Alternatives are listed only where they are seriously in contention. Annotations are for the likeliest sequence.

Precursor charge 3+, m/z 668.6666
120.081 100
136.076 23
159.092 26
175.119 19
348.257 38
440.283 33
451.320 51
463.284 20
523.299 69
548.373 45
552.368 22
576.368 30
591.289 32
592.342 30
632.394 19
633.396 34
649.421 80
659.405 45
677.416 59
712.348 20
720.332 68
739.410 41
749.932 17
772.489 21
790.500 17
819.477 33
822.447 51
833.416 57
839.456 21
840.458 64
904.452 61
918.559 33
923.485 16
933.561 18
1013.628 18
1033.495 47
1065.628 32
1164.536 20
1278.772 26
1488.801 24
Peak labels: immonium F (120.081), immonium W (159.092), y1 (175.119), y4 (591.289), b2 (592.342), y5 (720.332), b3 (739.410), b4-H2O (822.447), y6 (833.416), b4 (840.458), y7 (904.452), y8 (1033.495), y9 (1164.536)
Possible peptides:
* [+304.2071]-TWFTMEALEETWR, probability 99%
PTMs: a TMTpro tag on the N-terminus; Elemental formula: C86[13C]7H135N19[15N]2O26S; Calculated monoisotopic mass: 2002.9783 Da; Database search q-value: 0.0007; Measured neutral mass: 2002.978 Da; Residues whose order the peaks leave open: T1-W2, E10-W12

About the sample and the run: The analysed material came from Rattus norvegicus. Experimental condition: material: hippocampus; time: aged (70 weeks old at start); tmt mix: ethanol gavage and water gavage rats; fraction: 7. Proteolysis was carried out with trypsin. The mass spectrometer used for acquisition was Q Exactive HF.